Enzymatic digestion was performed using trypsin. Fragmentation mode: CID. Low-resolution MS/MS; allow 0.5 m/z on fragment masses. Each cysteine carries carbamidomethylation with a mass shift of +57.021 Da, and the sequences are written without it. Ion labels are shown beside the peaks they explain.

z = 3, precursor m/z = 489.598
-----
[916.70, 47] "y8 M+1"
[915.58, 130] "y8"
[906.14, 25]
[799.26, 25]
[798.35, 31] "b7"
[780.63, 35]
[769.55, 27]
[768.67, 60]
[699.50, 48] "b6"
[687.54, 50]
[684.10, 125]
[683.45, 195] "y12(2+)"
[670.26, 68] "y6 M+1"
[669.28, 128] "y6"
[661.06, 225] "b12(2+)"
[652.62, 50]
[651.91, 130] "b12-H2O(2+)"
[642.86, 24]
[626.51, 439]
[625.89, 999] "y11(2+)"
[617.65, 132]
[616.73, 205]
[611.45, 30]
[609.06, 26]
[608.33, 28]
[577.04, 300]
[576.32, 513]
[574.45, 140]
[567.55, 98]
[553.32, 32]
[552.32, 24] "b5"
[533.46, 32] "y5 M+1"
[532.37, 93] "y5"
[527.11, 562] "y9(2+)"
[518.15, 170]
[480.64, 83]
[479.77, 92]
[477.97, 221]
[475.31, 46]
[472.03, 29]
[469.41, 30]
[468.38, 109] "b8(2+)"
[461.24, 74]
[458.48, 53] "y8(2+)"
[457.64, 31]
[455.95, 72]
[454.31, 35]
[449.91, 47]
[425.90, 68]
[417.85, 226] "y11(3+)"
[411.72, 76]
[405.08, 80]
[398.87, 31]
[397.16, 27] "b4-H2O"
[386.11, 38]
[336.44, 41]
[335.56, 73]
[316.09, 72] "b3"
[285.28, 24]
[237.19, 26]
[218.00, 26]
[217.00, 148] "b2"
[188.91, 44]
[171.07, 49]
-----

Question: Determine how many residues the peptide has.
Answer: 13 amino acid residues.

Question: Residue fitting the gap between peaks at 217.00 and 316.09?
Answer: Difference 99.09, in line with valine (V) (residue mass 99.07).

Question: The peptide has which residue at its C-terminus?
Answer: Lysine [K].

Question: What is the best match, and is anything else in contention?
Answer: TDVVHFVHTNVAK
Estimated probability: 99%

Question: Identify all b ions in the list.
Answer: b2, b3, b5, b6, b7, b8 and b12.

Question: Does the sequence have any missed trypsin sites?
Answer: None were missed.

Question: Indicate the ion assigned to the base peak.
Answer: Ion y11(2+) is the peak at m/z 625.89: the last 11 residues (VVHFVHTNVAK), charge 2+.

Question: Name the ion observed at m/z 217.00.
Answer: The peak at m/z 217.00 belongs to b2, i.e. the first 2 residues (TD), charge 1+.